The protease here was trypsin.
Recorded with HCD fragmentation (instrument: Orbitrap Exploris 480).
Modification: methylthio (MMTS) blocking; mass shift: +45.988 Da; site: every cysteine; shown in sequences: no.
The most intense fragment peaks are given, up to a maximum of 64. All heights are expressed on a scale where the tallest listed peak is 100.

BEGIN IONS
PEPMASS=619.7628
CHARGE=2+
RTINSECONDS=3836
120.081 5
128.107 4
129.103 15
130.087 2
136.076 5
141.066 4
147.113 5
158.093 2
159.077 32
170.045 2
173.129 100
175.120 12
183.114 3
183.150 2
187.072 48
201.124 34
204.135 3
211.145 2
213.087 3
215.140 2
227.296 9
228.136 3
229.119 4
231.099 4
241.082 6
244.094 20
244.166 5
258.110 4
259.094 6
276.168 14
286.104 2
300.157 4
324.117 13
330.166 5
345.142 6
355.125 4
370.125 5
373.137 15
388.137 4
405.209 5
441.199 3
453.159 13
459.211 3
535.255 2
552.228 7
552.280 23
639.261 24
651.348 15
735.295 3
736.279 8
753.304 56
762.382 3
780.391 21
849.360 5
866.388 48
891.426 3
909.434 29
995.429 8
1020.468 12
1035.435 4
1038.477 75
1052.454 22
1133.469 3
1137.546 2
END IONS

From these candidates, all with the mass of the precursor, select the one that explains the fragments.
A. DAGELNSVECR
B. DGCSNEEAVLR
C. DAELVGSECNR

The answer is DAGELNSVECR, option A. Looking at matched b and y ions, we get 12 for A, 1 for B and 3 for C.

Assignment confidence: 99%
Explained peaks:
- 175.120: y1 +R
- 324.117: y2 +C
- 453.159: y3 +E
- 552.228: y4 +V
- 639.261: y5 +S
- 753.304: y6 +N
- 866.388: y7 +L
- 995.429: y8 +E
- 1052.454: y9 +G
- 187.072: b2 +DA
- 244.094: b3 +G
- 373.137: b4 +E
- 158.093: y1-NH3
- 735.295: y6-H2O
- 736.279: y6-NH3
- 849.360: y7-NH3
- 1035.435: y9-NH3
- 355.125: b4-H2O
- 159.077: a2
- 345.142: a4
- 201.124: internal-VE-CO
- 228.136: internal-LN
- 229.119: internal-VE
- 258.110: internal-AGE
- 300.157: internal-GEL